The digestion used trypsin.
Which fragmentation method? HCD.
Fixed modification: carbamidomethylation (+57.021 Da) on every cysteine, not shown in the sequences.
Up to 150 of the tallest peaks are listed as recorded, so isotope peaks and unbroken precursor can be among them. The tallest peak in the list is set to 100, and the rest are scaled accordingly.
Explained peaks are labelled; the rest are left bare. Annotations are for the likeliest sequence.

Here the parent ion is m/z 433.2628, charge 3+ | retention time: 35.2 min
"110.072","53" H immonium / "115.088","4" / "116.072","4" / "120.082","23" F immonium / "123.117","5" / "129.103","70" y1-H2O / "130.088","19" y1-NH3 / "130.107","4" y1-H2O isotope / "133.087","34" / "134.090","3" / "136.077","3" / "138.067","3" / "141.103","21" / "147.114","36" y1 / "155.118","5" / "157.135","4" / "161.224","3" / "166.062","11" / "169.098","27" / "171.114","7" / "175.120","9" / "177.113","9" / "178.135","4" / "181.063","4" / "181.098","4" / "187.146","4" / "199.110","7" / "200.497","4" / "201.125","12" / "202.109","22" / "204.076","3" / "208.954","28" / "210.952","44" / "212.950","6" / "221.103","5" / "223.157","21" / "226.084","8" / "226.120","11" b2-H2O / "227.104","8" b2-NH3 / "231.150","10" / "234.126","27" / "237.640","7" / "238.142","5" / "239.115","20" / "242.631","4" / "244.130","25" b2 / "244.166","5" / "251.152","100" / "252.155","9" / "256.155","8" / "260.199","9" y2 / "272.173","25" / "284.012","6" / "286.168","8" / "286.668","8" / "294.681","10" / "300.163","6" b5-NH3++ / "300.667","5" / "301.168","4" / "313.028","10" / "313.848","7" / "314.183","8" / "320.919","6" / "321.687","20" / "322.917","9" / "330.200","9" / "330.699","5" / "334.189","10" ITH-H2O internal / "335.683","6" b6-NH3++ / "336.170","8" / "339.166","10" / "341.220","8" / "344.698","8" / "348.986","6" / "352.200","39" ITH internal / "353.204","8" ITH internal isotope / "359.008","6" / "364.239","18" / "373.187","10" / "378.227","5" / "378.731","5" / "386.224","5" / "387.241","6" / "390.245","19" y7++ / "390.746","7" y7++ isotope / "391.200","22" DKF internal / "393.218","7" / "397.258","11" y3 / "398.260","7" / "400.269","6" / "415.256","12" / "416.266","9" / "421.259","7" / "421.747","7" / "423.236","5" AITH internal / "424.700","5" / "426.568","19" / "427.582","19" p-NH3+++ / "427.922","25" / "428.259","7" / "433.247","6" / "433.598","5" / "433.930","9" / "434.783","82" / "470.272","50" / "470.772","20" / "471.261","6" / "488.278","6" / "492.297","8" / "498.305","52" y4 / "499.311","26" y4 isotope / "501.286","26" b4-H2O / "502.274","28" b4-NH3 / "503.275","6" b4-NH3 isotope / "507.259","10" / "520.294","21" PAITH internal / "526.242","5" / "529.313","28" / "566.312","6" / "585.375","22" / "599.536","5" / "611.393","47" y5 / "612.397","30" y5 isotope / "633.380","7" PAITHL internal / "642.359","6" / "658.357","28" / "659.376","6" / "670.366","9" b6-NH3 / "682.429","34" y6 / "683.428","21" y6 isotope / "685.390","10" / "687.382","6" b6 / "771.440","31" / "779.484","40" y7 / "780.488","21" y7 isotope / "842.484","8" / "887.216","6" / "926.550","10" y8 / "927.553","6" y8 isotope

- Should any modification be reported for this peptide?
  Modifications to report: none.

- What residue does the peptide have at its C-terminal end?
  Lysine, written K.

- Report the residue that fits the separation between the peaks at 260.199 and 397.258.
  The gap equals 137.059 and corresponds to histidine (H), which has a residue mass of 137.059.

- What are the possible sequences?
  1. KDKFPAITHLK, probability 0.99

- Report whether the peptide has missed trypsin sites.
  2, after K1 and K3.

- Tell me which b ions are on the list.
  b2 and b6.

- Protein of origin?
  Mediator of RNA polymerase II transcription subunit 16 (MED16, Q9Y2X0), residues 274 to 284.